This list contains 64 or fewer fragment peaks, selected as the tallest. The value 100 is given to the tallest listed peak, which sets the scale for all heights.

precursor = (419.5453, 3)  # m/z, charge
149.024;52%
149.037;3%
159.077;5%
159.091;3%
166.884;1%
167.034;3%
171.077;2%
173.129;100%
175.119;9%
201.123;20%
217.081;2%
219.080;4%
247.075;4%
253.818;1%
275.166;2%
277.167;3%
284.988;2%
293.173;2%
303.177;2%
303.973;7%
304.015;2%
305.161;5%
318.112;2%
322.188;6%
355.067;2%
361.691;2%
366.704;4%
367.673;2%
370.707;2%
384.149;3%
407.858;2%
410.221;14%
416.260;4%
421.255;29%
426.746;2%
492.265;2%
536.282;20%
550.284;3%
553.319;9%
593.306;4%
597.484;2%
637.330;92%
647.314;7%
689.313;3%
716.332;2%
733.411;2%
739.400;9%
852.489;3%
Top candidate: SADMLWHIQR
Match confidence: strong, 90%
PTMs: none; Formula: C55H85N17O15S; Monoisotopic mass: 1255.6132 Da; Precursor mass error: +0.7 ppm; Intensity explained: 11%; Bonds covered: 8 of 9; Protein's organism: Danio rerio; Order not fixed by the main ion series: S1-A2
Peak assignments: 175.12 = y1+; 303.18 = y2+; 416.26 = y3+; 553.32 = y4+; 277.17 = y4++; 739.40 = y5+; 852.49 = y6+; 426.75 = y6++; 492.27 = y7++; 159.08 = b2+; 361.69 = y5-NH3++; 159.09 = imm W

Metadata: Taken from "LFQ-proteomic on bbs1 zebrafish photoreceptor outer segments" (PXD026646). The biological material was derived from Danio rerio. Experimental condition: material: photoreceptor outer segments (retina); genotype: bbs1 knockout; time: adult, 5 months; extract: sucrose gradient enriched outer segments. Digestion protease: trypsin. Instrument: Q Exactive HF; fragmentation: HCD.